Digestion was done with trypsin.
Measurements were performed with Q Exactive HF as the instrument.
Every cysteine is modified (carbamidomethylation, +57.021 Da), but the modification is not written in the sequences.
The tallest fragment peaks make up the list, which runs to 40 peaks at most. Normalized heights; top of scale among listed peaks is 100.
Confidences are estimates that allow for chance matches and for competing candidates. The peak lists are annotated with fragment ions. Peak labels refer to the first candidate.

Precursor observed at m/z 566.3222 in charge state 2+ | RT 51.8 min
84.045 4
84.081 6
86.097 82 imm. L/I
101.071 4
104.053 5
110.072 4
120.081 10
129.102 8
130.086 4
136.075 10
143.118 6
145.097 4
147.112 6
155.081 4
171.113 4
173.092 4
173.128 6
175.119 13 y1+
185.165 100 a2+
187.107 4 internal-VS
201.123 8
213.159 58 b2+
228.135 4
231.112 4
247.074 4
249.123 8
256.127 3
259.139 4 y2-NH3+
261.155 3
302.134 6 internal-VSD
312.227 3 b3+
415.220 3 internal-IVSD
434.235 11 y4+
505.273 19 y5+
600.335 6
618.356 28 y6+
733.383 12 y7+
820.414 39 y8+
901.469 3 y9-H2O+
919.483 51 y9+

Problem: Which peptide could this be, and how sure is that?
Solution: VIVSDIAGTTR
ID confidence: secure, 99%

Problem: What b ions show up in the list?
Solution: b2 and b3.

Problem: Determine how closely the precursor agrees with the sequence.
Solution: The computed m/z is 566.3220; the error is therefore +0.3 ppm.

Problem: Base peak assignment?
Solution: m/z 185.165, ion a2+, the first 2 residues (VI), charge 1+, minus CO.

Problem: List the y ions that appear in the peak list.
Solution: y1, y4, y5, y6, y7, y8 and y9.